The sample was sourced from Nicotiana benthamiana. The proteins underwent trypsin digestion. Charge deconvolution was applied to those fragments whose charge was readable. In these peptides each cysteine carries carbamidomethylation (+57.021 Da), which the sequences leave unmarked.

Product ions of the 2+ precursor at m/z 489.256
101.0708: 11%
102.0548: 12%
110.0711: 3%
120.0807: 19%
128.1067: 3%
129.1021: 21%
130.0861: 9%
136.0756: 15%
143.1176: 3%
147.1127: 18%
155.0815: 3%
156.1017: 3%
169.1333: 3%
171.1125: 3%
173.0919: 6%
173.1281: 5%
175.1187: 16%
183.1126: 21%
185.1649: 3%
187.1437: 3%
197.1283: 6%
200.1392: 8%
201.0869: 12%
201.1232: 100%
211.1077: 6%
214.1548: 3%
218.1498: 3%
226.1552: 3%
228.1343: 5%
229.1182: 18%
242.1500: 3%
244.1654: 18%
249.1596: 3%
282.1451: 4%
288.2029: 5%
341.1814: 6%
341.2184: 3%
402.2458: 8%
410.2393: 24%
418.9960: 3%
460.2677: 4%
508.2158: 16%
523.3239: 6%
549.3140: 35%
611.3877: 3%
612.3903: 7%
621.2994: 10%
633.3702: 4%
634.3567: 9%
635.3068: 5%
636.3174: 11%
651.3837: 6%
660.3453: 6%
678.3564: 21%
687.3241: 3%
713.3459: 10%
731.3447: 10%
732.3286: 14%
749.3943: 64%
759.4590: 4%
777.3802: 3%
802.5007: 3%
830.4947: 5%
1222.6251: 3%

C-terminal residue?
That is arginine (R).

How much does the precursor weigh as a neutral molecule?
First m/z − 1.00728, then × 2: 976.497 Da.

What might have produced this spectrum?
EVAEFNLR
Conf.: 99%

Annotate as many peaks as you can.
102.0548 = a1, 120.0807 = imm. F, 143.1176 = internal VA-CO, 171.1125 = internal VA, 173.0919 = internal AE-CO, 175.1187 = y1, 200.1392 = internal NL-CO, 201.0869 = internal AE, 201.1232 = a2, 211.1077 = b2-H2O, 228.1343 = internal NL, 229.1182 = b2, 282.1451 = b3-H2O, 288.2029 = y2, 402.2458 = y3, 549.3140 = y4, 660.3453 = y5-H2O, 678.3564 = y5, 749.3943 = y6